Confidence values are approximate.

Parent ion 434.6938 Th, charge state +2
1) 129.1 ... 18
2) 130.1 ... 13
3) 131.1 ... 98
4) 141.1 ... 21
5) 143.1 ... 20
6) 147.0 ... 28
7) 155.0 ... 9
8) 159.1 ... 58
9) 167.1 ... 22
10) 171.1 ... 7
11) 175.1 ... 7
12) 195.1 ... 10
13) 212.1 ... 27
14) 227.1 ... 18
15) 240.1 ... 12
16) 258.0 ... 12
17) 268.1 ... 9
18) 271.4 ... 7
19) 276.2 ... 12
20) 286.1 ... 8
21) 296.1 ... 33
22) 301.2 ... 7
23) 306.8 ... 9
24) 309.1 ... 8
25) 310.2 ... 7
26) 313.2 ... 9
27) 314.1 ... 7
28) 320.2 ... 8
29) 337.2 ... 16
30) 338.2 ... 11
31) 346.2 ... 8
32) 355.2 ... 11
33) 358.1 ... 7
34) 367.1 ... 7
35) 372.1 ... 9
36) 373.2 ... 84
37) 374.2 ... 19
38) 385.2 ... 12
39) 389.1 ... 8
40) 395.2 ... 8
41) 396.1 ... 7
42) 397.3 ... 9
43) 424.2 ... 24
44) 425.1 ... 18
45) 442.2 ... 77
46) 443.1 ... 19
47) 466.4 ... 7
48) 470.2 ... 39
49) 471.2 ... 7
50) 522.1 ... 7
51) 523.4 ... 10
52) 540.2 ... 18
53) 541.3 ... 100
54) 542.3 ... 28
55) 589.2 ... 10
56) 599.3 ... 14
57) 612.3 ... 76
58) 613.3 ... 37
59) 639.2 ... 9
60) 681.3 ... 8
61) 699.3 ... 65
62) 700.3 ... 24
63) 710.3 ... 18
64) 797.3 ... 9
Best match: ASAVS(ph)PEK
P(correct): 0.99
Other possibilities: -
Elemental formula: C33H58N9O16P
Calculated monoisotopic mass: 867.3739 Da
Mass error: -1.0 ppm
Share of listed intensity explained: 66%
From protein: Treacle protein (Tcof1, O08784)
Location: 1212-1219
Taxon: Mus musculus
Ion assignments: 129.1 -> y1-H2O, 131.1 -> a2, 141.1 -> b2-H2O, 147.0 -> y1, 159.1 -> b2, 212.1 -> b3-H2O, 271.4 -> y5-H3PO4^2+, 276.2 -> y2, 301.2 -> a4, 306.8 -> y6-H3PO4^2+, 320.2 -> y5^2+, 355.2 -> y3-H2O, 373.2 -> y3, 374.2 -> y3 isotope, 442.2 -> y4-H3PO4, 443.1 -> y4-H3PO4 isotope, 522.1 -> y4-H2O, 540.2 -> y4, 541.3 -> y5-H3PO4, 542.3 -> y5-H3PO4 isotope, 612.3 -> y6-H3PO4, 613.3 -> y6-H3PO4 isotope, 639.2 -> y5, 699.3 -> y7-H3PO4, 700.3 -> y7-H3PO4 isotope, 710.3 -> y6, 797.3 -> y7

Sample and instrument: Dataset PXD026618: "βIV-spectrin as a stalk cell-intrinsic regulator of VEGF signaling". The sample originates from Mus musculus. Recorded for this sample: material: endothelial cells; extract: phosphopeptide enrichment, TiO2. Acquisition was done on Orbitrap Fusion Lumos. The fragment scans are low resolution (about ±0.5 m/z).